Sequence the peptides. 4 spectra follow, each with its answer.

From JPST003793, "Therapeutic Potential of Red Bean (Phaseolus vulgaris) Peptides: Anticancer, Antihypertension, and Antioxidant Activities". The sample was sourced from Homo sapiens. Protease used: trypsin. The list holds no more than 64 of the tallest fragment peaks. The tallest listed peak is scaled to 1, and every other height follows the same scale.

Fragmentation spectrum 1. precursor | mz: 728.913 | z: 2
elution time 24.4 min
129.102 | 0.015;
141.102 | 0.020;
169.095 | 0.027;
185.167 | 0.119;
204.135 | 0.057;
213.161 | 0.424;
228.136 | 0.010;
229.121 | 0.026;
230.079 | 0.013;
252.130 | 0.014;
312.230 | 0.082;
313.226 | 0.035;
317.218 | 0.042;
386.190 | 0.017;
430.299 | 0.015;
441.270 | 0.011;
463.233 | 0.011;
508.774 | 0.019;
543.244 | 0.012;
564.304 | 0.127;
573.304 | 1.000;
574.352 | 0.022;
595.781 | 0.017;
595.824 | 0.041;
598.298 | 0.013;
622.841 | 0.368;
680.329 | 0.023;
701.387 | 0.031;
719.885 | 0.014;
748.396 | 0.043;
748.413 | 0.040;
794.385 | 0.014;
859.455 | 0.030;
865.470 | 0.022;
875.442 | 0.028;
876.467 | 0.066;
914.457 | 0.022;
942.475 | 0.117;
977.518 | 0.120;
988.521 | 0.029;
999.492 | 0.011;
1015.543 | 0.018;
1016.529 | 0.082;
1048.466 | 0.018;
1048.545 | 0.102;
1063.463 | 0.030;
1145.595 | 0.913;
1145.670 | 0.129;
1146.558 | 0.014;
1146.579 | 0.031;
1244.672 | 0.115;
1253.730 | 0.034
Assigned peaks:
| m/z | ion |
|---|---|
| 129.102 | y1-H2O |
| 185.167 | a2 |
| 204.135 | y2 |
| 213.161 | b2 |
| 312.230 | b3 |
| 317.218 | y3 |
| 430.299 | y4 |
| 564.304 | y11-H2O++ |
| 573.304 | y11++ |
| 574.352 | y6 |
| 622.841 | y12++ |
| 748.396 | y7 |
| 865.470 | b8-H2O |
| 876.467 | y8 |
| 977.518 | y9 |
| 1048.545 | y10 |
| 1145.595 | y11 |
| 1244.672 | y12 |
Ranked matches:
1) LVVPATQC[+71.0371]GSLIGK - 90%

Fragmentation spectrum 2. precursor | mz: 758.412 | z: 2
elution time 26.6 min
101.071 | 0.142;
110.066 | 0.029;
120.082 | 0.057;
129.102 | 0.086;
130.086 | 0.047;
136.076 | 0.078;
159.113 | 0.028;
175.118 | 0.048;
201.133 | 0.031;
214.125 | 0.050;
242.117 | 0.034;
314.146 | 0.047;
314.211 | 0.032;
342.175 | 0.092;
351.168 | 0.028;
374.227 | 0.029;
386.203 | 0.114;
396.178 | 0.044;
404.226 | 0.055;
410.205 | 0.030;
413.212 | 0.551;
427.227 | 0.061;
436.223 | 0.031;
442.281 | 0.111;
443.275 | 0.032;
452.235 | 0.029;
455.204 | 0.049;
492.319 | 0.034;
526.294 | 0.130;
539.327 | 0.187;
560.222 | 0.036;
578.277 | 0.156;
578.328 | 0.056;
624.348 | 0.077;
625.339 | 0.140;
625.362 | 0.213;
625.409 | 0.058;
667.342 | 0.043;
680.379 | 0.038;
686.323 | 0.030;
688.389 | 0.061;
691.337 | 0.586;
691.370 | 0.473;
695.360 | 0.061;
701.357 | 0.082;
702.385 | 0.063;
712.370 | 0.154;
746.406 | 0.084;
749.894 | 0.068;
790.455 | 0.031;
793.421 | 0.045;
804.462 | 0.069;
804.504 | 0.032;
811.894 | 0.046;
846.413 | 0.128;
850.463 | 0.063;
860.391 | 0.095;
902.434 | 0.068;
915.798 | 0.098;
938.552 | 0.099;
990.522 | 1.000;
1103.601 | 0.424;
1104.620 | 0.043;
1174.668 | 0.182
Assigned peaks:
| m/z | ion |
|---|---|
| 101.071 | immonium Q |
| 175.118 | y1 |
| 314.146 | internal NQA |
| 342.175 | b3 |
| 404.226 | y4 |
| 413.212 | b4 |
| 427.227 | internal NQAI |
| 526.294 | b5 |
| 578.277 | y5 |
| 695.360 | b6-NH3 |
| 712.370 | b6 |
| 749.894 | precursor-NH3++ |
| 938.552 | b8 |
| 990.522 | y8 |
| 1103.601 | y9 |
Ranked matches:
1) VNQAIWLLC[+71.0371]TGAR - 90%

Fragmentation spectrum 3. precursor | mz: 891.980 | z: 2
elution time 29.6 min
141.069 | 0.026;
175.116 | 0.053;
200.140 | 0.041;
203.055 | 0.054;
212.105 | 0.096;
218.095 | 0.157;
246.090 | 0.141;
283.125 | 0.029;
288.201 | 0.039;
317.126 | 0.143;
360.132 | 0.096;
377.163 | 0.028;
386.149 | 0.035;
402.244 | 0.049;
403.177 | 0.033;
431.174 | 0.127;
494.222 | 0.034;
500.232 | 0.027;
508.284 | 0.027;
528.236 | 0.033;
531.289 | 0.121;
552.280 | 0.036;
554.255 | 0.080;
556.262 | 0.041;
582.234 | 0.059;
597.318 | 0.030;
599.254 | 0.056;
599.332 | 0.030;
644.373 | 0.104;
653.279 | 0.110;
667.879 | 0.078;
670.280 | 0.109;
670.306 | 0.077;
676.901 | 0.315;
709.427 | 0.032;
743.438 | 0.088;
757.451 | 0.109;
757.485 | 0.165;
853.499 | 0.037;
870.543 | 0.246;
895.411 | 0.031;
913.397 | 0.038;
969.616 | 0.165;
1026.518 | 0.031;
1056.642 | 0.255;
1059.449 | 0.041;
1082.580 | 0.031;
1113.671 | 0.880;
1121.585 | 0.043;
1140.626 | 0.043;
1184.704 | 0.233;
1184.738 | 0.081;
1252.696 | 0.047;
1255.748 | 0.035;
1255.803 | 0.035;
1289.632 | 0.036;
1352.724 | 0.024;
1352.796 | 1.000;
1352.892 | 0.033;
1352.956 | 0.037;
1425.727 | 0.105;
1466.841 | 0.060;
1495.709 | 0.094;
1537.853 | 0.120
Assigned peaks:
| m/z | ion |
|---|---|
| 175.116 | y1 |
| 212.105 | internal NP |
| 218.095 | a2 |
| 246.090 | b2 |
| 288.201 | y2 |
| 317.126 | b3 |
| 360.132 | internal C[+71.0371]AN |
| 402.244 | y3 |
| 403.177 | a4 |
| 431.174 | b4 |
| 531.289 | y4 |
| 582.234 | b6-NH3 |
| 599.254 | b6 |
| 644.373 | y5 |
| 653.279 | b7-NH3 |
| 670.306 | b7 |
| 676.901 | y13++ |
| 757.451 | y6 |
| 853.499 | y7-NH3 |
| 870.543 | y7 |
| 895.411 | b10-H2O |
| 969.616 | y8 |
| 1026.518 | b11 |
| 1056.642 | y9 |
| 1113.671 | y10 |
| 1121.585 | b12-H2O |
| 1184.704 | y11 |
| 1252.696 | b13 |
| 1255.748 | y12 |
| 1352.796 | y13 |
| 1466.841 | y14 |
| 1537.853 | y15 |
Ranked matches:
1) AC[+71.0371]ANPAAGSVILLENLR - 90%

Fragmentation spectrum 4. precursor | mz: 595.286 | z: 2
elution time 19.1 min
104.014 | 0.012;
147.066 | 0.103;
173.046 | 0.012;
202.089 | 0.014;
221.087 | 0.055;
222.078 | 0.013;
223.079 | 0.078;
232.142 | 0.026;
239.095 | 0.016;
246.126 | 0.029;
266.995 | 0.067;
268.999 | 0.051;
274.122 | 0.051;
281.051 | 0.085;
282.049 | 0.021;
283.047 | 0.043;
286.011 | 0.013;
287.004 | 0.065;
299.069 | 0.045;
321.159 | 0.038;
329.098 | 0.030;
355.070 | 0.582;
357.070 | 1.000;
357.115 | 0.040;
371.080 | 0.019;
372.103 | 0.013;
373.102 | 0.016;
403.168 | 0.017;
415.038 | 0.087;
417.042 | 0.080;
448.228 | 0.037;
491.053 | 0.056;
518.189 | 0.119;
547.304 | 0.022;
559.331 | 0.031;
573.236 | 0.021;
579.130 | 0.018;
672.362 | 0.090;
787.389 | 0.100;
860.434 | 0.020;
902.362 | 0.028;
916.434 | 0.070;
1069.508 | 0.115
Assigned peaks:
| m/z | ion |
|---|---|
| 246.126 | a2 |
| 274.122 | b2 |
| 403.168 | b3 |
| 518.189 | b4 |
| 672.362 | y6 |
| 787.389 | y7 |
| 902.362 | b8 |
| 916.434 | y8 |
Ranked matches:
1) C[+71.0371]VEDPETGLR - 90%